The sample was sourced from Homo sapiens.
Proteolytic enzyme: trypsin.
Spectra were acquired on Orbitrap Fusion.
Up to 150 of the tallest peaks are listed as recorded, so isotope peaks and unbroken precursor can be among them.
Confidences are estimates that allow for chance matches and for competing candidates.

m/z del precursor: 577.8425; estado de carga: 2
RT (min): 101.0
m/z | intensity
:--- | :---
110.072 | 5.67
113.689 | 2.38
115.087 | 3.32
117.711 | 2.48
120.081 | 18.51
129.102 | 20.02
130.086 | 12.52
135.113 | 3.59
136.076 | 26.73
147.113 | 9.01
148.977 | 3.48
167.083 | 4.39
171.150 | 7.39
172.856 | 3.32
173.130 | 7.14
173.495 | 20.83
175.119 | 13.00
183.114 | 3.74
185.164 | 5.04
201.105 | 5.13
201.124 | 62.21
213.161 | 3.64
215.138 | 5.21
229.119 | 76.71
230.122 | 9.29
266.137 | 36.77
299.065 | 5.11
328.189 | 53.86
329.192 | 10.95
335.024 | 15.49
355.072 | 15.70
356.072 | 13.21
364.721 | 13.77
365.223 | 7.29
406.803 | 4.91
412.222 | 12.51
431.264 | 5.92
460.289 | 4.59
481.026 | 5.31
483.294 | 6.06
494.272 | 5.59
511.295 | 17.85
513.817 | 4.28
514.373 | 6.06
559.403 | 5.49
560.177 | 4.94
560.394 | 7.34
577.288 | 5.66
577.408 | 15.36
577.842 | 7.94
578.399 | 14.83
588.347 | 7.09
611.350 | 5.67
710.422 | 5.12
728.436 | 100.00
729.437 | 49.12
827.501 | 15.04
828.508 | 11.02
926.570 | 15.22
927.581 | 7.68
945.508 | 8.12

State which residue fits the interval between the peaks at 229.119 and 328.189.
Delta = 99.070; match: valine (V) (residue mass 99.068).

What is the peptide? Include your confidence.
DIVVPSLNVAK (0.99)

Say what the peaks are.
129.102 → y1-H2O
130.086 → y1-NH3
147.113 → y1
185.164 → IV-CO internal
201.124 → a2
213.161 → IV internal
229.119 → b2
230.122 → b2 isotope
328.189 → b3
329.192 → b3 isotope
364.721 → y7++
365.223 → y7++ isotope
412.222 → PSLN internal
431.264 → y4
577.842 → precursor++
611.350 → b6
710.422 → y7-H2O
728.436 → y7
729.437 → y7 isotope
827.501 → y8
828.508 → y8 isotope
926.570 → y9
927.581 → y9 isotope

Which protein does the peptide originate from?
Exocyst complex component 3 (EXOC3, O60645), residues 732 to 742.

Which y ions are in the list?
y1, y4, y7, y8 and y9.

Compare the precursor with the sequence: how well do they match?
The calculated m/z equals 577.8426; accordingly, the error equals -0.2 ppm.